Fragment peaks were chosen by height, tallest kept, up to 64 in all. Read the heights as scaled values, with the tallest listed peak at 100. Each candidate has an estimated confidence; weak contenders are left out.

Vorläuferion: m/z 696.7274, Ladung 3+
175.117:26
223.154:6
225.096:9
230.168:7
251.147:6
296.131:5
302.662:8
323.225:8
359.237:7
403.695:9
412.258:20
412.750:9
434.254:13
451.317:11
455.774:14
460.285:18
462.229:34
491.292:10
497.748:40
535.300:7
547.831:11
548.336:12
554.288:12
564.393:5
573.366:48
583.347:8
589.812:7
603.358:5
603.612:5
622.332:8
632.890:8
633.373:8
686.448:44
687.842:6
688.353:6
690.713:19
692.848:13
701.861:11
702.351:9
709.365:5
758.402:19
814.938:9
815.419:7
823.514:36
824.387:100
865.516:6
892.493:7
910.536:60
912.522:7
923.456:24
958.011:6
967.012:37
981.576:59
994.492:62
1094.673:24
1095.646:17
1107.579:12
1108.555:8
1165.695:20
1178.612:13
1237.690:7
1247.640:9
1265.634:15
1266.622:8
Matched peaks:
175.117 y1
359.237 y3
460.285 y4
573.366 y5
686.448 y6
823.514 y7
412.258 y7^2+
910.536 y8
455.774 y8^2+
981.576 y9
491.292 y9^2+
1094.673 y10
547.831 y10^2+
1165.695 y11
583.347 y11^2+
632.890 y12^2+
434.254 b1
535.300 b2
622.332 b3
709.365 b4
824.387 b5
923.456 b6
994.492 b7
1107.579 b8
1178.612 b9
1265.634 b10
701.861 b11^2+
758.402 b12^2+
814.938 b13^2+
1247.640 b10-H2O
692.848 b11-H2O^2+
690.713 precursor-H2O^3+
223.154 int. HI-CO
225.096 int. SH
251.147 int. HI
296.131 int. ASH
548.336 y10^2+ 13C
Suggested sequence: [TMTpro]-ETSSDVALASHILTALR
Confidence: high, 90%
Formula: C84[13C]7H155N23[15N]2O30 | Bond coverage: 15 of 16 | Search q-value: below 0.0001 | Residues whose order the peaks leave open: A15-L16

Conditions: The study covers Homo sapiens and Bos taurus. The sample: strain: Expi293; material: cell line tryptic peptides; treatment: Tris quench. Proteins were digested with trypsin. MS/MS on Orbitrap Ascend, fragmentation by HCD.